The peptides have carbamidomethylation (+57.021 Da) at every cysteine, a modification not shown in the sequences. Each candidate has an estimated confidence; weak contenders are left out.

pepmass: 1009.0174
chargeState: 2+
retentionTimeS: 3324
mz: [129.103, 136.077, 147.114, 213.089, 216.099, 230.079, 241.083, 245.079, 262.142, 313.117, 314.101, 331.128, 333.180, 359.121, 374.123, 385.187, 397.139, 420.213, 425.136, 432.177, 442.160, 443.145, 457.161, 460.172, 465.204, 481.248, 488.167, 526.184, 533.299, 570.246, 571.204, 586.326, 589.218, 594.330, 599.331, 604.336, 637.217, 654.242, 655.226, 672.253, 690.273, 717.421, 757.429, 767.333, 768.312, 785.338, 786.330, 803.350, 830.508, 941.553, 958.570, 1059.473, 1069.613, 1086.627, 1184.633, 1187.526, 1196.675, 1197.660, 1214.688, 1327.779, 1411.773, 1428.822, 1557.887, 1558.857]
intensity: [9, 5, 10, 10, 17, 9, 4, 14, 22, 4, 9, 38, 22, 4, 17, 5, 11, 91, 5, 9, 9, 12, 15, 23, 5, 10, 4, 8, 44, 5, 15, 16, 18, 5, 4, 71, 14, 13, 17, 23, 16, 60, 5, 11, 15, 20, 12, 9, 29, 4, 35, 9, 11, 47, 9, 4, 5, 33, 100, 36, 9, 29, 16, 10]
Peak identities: 147.11 [y1]; 262.14 [y2]; 333.18 [y3]; 420.21 [y4]; 533.30 [y5]; 604.34 [y6]; 717.42 [y7]; 830.51 [y8]; 958.57 [y9]; 1086.63 [y10]; 1214.69 [y11]; 1327.78 [y12]; 1428.82 [y13]; 216.10 [b2]; 331.13 [b3]; 460.17 [b4]; 589.22 [b5]; 803.35 [b7]; 1059.47 [b9]; 1187.53 [b10]; 129.10 [y1-H2O]; 586.33 [y6-H2O]; 1196.68 [y11-H2O]; 1197.66 [y11-NH3]; 599.33 [y11-NH3²⁺]; 313.12 [b3-H2O]; 314.10 [b3-NH3]; 442.16 [b4-H2O]; 443.15 [b4-NH3]; 571.20 [b5-H2O]; 672.25 [b6-H2O]; 785.34 [b7-H2O]; 786.33 [b7-NH3]; 432.18 [a4]; 230.08 [internal ND]; 245.08 [internal DE]; 359.12 [internal NDE]; 374.12 [internal DEE]; 385.19 [internal QQQ]; 488.17 [internal NDEE]
Best hit: TNDEETIQQQILALSADK
Certainty: high, 99%
PTMs: none | Theoretical neutral mass: 2016.0011 Da | Precursor mass error: +9.5 ppm | Cleavages seen: 16 of 17 | Taxon: Homo sapiens | Precursor neutral mass: 2016.020 Da | Order not shown by the fragments: T1-N2

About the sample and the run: In terms of species, the sample is from Homo sapiens. Fragmentation by HCD.